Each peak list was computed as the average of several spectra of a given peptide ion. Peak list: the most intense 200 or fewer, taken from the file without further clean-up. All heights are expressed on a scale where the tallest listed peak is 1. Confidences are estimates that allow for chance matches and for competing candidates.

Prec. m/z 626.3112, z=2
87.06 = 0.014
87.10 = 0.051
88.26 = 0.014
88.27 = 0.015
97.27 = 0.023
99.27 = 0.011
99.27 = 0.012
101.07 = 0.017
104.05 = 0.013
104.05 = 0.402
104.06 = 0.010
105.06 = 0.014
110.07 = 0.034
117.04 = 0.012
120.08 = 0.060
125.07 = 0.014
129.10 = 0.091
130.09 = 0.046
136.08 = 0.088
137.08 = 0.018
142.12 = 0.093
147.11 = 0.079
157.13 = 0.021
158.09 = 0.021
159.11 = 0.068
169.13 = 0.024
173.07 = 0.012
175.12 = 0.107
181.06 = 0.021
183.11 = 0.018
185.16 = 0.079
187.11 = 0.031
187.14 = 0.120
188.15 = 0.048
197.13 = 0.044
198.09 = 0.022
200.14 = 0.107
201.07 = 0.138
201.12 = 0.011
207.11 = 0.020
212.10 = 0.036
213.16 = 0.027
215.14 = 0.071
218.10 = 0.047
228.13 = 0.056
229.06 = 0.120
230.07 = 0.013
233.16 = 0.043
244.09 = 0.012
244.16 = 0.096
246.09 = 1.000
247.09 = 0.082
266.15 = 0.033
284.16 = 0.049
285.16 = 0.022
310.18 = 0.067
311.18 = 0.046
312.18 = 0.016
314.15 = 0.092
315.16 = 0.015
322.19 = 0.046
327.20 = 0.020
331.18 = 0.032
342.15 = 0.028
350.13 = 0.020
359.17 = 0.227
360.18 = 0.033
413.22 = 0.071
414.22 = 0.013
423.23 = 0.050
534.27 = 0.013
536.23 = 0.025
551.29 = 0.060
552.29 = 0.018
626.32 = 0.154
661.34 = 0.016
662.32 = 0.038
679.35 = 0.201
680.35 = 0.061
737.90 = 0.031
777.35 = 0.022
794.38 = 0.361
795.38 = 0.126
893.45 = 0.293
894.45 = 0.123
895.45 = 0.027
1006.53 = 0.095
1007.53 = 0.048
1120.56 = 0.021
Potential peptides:
#1 MNIVDQQTFR [99%]
Modified residues: none
Share of listed intensity explained: 69%
Residues whose order the peaks leave open: none
Annotation:
| m/z | ion |
|---|---|
| 87.06 | imm N |
| 101.07 | imm Q |
| 104.05 | imm M |
| 105.06 | imm M M+1 |
| 120.08 | imm F |
| 158.09 | y(1)-NH3 |
| 175.12 | y(1) |
| 185.16 | int IV-CO |
| 200.14 | int NI-CO |
| 213.16 | int IV |
| 218.10 | a(2) |
| 228.13 | int NI |
| 229.06 | b(2)-NH3 |
| 230.07 | b(2)-NH3 M+1 |
| 244.09 | int DQ |
| 246.09 | b(2) |
| 247.09 | b(2) M+1 |
| 322.19 | y(2) |
| 327.20 | int NIV |
| 331.18 | a(3) |
| 342.15 | b(3)-NH3 |
| 359.17 | b(3) |
| 360.18 | b(3) M+1 |
| 423.23 | y(3) |
| 534.27 | y(4)-NH3 |
| 551.29 | y(4) |
| 552.29 | y(4) M+1 |
| 626.32 | precursor++ |
| 661.34 | y(5)-H2O |
| 662.32 | y(5)-NH3 |
| 679.35 | y(5) |
| 680.35 | y(5) M+1 |
| 777.35 | y(6)-NH3 |
| 794.38 | y(6) |
| 795.38 | y(6) M+1 |
| 893.45 | y(7) |
| 894.45 | y(7) M+1 |
| 895.45 | y(7) M+2 |
| 1006.53 | y(8) |
| 1007.53 | y(8) M+1 |
| 1120.56 | y(9) |

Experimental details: organism=Escherichia coli. Fragmentation was carried out by HCD.